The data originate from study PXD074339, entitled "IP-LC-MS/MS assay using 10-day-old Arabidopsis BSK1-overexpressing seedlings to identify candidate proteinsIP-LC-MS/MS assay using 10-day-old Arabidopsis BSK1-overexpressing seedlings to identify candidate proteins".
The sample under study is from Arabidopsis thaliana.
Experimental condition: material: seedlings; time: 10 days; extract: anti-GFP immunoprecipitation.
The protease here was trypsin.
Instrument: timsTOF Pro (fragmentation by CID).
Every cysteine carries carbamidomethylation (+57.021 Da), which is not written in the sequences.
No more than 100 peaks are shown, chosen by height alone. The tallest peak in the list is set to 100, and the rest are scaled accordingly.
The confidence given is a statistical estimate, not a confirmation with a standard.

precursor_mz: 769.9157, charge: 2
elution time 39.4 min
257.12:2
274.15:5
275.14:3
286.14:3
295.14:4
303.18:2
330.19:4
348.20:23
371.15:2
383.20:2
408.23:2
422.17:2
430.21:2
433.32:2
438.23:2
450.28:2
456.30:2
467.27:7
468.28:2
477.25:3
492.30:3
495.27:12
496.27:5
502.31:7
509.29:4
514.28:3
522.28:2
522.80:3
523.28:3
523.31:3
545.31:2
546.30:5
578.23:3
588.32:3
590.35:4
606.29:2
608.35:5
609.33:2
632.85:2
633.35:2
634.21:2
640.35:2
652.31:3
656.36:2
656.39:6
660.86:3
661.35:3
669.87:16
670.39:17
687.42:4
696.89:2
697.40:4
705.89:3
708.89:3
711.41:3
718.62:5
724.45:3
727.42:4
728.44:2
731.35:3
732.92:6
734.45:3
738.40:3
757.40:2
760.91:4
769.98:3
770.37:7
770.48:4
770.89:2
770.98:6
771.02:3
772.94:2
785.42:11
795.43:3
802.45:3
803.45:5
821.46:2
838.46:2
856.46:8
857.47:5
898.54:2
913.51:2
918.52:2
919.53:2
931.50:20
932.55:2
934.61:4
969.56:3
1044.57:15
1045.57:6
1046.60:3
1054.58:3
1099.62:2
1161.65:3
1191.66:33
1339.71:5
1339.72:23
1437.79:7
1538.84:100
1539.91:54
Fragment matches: {"275.14": "y3", "502.31": "y5", "687.42": "y7", "802.45": "y8", "931.50": "y9", "1044.57": "y10", "522.80": "y10++", "1191.66": "y11", "669.87": "y12++", "348.20": "b3", "495.27": "b4", "608.35": "b5", "632.85": "b11++", "696.89": "b12++", "670.39": "y7-NH3", "785.42": "y8-NH3", "514.28": "y10-NH3++", "660.86": "y12-H2O++", "661.35": "y12-NH3++", "330.19": "b3-H2O", "477.25": "b4-H2O", "590.35": "b5-H2O", "467.27": "a4", "760.91": "precursor-H2O++", "1538.84": "precursor", "496.27": "b4 isotope", "1045.57": "y10 isotope"}
Proposed sequence: SIFFIEDGKKVQAG (0.99)
PTMs: none; Mass error: +1.8 ppm; Share of listed intensity explained: 51%; Bond coverage: 9 of 13; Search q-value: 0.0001; Neutral mass: 1537.817 Da; Order not fixed by the main ion series: S1-I2, G8-K9, K10-V11, A13-G14